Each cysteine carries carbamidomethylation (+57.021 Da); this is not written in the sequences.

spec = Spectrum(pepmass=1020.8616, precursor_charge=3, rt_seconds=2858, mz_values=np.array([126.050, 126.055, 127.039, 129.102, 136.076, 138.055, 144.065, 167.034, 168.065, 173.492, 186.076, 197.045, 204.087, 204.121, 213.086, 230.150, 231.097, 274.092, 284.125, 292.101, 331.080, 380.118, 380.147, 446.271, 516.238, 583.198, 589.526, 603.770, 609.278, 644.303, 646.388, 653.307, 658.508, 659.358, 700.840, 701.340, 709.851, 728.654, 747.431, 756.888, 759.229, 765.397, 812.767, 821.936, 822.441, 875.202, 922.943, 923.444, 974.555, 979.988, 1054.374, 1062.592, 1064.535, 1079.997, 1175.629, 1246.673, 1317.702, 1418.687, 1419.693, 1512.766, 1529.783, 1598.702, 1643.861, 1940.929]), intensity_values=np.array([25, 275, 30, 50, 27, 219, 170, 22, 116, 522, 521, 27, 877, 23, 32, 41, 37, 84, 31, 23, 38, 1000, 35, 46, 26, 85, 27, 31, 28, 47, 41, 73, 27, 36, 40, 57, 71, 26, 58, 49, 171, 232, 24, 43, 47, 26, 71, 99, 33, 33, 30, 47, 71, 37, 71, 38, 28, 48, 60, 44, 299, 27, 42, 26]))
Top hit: TKNGDSGM[+15.9949]LVNTALLPDAANSNITSIGGKGK (prob. 90%)
Modifications: oxidation on M8 | Molecular formula: C127H218N38O47S | Calculated mass: 3059.5557 Da | Precursor mass error: +2.4 ppm | Intensity explained: 25% | Neutral mass: 3059.563 Da | Order not fixed by the main ion series: T1-K2, N3-D5, S6-A13, P16-D17, N20-S21, N22-I23, S25-I26, G27-K31
Explained peaks: 129.10: y1-H2O; 230.15: b2; 284.13: int PDA; 446.27: y5; 516.24: b5; 609.28: b12-NH3(2+); 644.30: b13-H2O(2+); 646.39: y7; 653.31: b13(2+); 659.36: y14(2+); 700.84: b14-H2O(2+); 701.34: b14-NH3(2+); 709.85: b14(2+); 747.43: y8; 756.89: y16-NH3(2+); 765.40: y16(2+); 821.94: y17(2+); 822.44: y17(2+) iso1; 974.56: y10; 1175.63: y12; 1246.67: y13; 1317.70: y14; 1418.69: b14; 1419.69: b14 iso1; 1512.77: y16-NH3; 1529.78: y16

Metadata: The protease used was trypsin. Which instrument and fragmentation? Orbitrap Fusion and HCD.